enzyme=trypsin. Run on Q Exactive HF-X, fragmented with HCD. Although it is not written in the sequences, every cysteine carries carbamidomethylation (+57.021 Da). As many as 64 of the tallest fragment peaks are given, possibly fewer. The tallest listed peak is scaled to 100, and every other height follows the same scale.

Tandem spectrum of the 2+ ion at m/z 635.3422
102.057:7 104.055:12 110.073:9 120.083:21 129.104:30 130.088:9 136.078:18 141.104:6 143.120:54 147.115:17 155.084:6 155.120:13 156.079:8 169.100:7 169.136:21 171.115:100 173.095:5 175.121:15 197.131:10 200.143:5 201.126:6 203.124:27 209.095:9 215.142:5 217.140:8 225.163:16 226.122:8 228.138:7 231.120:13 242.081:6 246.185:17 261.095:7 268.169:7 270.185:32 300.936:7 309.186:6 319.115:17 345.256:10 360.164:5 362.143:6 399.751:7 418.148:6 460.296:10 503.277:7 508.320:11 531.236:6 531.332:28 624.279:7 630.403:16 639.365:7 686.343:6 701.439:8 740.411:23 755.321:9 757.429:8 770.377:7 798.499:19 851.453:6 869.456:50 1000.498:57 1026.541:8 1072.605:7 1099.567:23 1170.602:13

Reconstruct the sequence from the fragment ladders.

The precursor has m/z 635.3422 and charge 2+, which gives a neutral mass of 1268.670 Da.

y ladder (C-terminus first), start = water + proton (19.018):
y1 147.115: +128.097 = K
y2 246.185: +99.070 = V
y3 345.256: +99.071 = V
y4 508.320: +163.064 = Y
y5 639.365: +131.045 = M
y6 740.411: +101.046 = T
y7 869.456: +129.045 = E
y8 1000.498: +131.042 = M
y9 1099.567: +99.069 = V
y10 1170.602: +71.035 = A
MH+ minus the last y ion: 99.08 = V

Stepping through the b ions from the N-terminus, beginning from a proton (1.007):
b2 171.115: +170.108 = a gap that may be A + V, or G + L/I (this step gives no order)
b3 270.185: +99.070 = V

The peptide that matches is VAVMETMYVVK, with a calculated mass of 1268.651 Da.

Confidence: 0.99
Fragment assignments: immonium E = 102.06 | immonium M = 104.06 | y1-18 = 129.10 | y1-17 = 130.09 | immonium Y = 136.08 | a2 = 143.12 | y1 = 147.12 | b2 = 171.12 | internal-VM-28 = 203.12 | internal-VM = 231.12 | y2 = 246.19 | internal-ME = 261.10 | b3 = 270.19 | y3 = 345.26 | internal-VME = 360.16 | internal-MET = 362.14 | y4 = 508.32 | y5 = 639.37 | y6 = 740.41 | y7-18 = 851.45 | y7 = 869.46 | y8 = 1000.50 | y9 = 1099.57 | y10 = 1170.60